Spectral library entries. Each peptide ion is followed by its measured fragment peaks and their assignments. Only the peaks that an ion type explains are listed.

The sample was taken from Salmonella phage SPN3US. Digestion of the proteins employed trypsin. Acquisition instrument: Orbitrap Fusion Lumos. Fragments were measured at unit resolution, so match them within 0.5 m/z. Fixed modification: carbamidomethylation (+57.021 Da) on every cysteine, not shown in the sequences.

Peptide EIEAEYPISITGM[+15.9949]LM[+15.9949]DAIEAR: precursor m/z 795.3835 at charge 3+
136.1 | 100 (Y immonium)
175.2 | 69 (y1)
215.2 | 89 (a2)
243.2 | 73 (b2)
246.3 | 87 (y2)
375.3 | 44 (y3)
443.3 | 44 (b4)
559.4 | 48 (y5)
572.4 | 44 (b5)
620.2 | 46 (y11^2)
674.4 | 61 (y6)
825.6 | 52 (y15^2)
Estimated probability: 99%

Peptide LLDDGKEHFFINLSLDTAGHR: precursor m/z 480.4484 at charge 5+
110.2 | 14 (H immonium)
120.2 | 47 (F immonium)
175.2 | 32 (y1)
185.3 | 18 (y3^2)
199.3 | 92 (a2)
220.9 | 15 (y4^2)
227.3 | 39 (b2)
271.3 | 24 (y5^2)
312.3 | 20 (y2)
328.7 | 19 (y6^2)
369.3 | 65 (y3)
385.3 | 26 (y7^2)
428.9 | 37 (y8^2)
440.4 | 67 (y4)
514.4 | 19 (b5)
528.4 | 22 (b9^2)
541.4 | 94 (y5)
602.1 | 42 (b10^2)
656.3 | 100 (y6)
657.3 | 20 (y6+i)
658.7 | 31 (b11^2)
715.5 | 29 (b12^2)
769.4 | 22 (y7)
856.5 | 21 (y8)
Estimated probability: 99%

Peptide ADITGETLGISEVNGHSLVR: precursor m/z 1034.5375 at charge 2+
110.0 | 16 (H immonium)
175.3 | 38 (y1)
187.1 | 16 (b2)
272.2 | 17 (a3)
373.2 | 16 (a4)
401.2 | 43 (b4)
458.3 | 24 (b5)
474.3 | 36 (y4)
587.2 | 21 (b6)
668.4 | 22 (y6)
670.4 | 25 (b7-H2O)
688.3 | 20 (b7)
782.5 | 36 (y7)
834.4 | 19 (y16^2)
858.5 | 16 (b9)
881.5 | 21 (y8)
1010.6 | 24 (y9)
1025.6 | 52 (precursor-H2O^2)
1097.6 | 100 (y10)
1098.5 | 26 (y10+i)
1210.6 | 21 (y11)
1267.7 | 74 (y12)
1380.7 | 18 (y13)
Estimated probability: 99%